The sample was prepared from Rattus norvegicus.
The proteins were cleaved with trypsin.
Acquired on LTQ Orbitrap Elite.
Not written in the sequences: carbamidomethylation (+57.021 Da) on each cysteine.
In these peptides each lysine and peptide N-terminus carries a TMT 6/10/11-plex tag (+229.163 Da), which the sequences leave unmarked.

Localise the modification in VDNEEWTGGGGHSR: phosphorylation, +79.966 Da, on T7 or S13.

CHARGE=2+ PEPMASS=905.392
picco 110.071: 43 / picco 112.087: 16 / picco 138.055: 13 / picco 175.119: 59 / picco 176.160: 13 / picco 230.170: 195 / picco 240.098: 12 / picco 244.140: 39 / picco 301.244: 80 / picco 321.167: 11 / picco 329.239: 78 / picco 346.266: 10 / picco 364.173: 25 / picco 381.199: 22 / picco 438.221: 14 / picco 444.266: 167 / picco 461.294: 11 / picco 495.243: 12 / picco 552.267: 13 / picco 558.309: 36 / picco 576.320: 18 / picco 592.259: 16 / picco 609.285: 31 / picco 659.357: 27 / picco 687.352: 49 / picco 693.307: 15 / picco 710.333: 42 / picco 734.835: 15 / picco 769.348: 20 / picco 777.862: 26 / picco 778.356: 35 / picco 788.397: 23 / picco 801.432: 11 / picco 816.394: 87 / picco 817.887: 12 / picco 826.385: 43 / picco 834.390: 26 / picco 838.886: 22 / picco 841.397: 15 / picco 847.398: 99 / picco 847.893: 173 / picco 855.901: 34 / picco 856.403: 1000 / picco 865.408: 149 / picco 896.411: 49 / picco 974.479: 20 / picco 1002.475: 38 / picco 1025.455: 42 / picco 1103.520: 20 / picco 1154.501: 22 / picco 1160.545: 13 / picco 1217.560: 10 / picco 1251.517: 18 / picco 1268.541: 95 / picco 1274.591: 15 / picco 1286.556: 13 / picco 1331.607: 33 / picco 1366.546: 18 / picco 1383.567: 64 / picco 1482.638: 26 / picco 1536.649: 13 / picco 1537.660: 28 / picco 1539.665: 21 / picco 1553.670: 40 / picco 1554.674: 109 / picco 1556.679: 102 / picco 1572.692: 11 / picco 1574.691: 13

VDNEEWTGGGGHS[Phospho]R, with S13 as the site. ion(s): b12++ at 734.835, b7 at 1103.520 and b11 at 1331.607 | fits: S13 | does not fit: T7.

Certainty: 0.99
Peak annotations:
  110.071 H immonium
  112.087 R-NH3 immonium
  175.119 y1
  230.170 tag ion
  244.140 y2-H3PO4
  301.244 a1
  329.239 b1
  381.199 y3-H3PO4
  438.221 y4-H3PO4
  444.266 b2
  495.243 y5-H3PO4
  552.267 y6-H3PO4
  558.309 b3
  609.285 y7-H3PO4
  659.357 a4
  687.352 b4
  710.333 y8-H3PO4
  734.835 b12++
  769.348 b13-H3PO4++
  788.397 a5
  816.394 b5
  856.403 precursor-H3PO4++
  896.411 y9-H3PO4
  974.479 a6
  1002.475 b6
  1025.455 y10-H3PO4
  1103.520 b7
  1154.501 y11-H3PO4
  1160.545 b8
  1217.560 b9
  1268.541 y12-H3PO4
  1274.591 b10
  1331.607 b11
  1383.567 y13-H3PO4